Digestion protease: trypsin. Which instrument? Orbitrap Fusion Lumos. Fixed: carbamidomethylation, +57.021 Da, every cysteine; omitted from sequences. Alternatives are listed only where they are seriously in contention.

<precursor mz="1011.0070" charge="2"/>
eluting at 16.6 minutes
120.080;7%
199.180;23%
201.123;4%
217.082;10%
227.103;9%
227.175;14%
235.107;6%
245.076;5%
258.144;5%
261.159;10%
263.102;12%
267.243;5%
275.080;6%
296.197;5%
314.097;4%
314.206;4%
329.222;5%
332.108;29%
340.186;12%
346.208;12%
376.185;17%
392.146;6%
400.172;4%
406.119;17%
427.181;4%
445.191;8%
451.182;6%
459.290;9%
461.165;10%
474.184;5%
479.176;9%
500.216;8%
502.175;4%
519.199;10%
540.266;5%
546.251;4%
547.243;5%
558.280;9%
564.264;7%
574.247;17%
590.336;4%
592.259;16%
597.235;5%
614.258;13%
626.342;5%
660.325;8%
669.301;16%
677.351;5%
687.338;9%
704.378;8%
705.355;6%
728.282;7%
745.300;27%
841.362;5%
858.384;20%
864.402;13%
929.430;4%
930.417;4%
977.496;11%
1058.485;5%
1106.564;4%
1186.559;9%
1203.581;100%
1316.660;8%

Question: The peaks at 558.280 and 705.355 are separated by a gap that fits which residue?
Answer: The peaks are 147.075 apart, matching phenylalanine (F) with residue mass 147.068.

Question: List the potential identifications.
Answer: LLSEDFLPEICNMIAQK, probability 99%

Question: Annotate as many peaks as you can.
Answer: y3 (346.208) | y4 (459.290) | y5 (590.336) | y6 (704.378) | y7 (864.402) | y8 (977.496) | y10 (1203.581) | y11 (1316.660) | b2 (227.175) | b3 (314.206) | b5 (558.280) | b6 (705.355) | y2-NH3 (258.144) | y10-NH3 (1186.559) | b3-H2O (296.197) | b5-H2O (540.266) | b6-H2O (687.338) | a2 (199.180) | a6 (677.351) | internal-SED-H2O (314.097) | internal-SED (332.108) | internal-LPE (340.186) | internal-DFL (376.185) | internal-EDF (392.146) | internal-CNM (406.119) | internal-LSED (445.191) | internal-SEDF (479.176) | internal-PEIC (500.216) | internal-PEICN (614.258) | internal-PEICNM (745.300) | immonium F (120.080)

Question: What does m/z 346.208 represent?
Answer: Peak at m/z 346.208, assigned y3: the last 3 residues (AQK), charge 1+.

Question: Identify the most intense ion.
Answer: The signal at m/z 1203.581 corresponds to y10, namely the last 10 residues (PEICNMIAQK), charge 1+.

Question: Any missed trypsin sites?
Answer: Missed cleavages: none.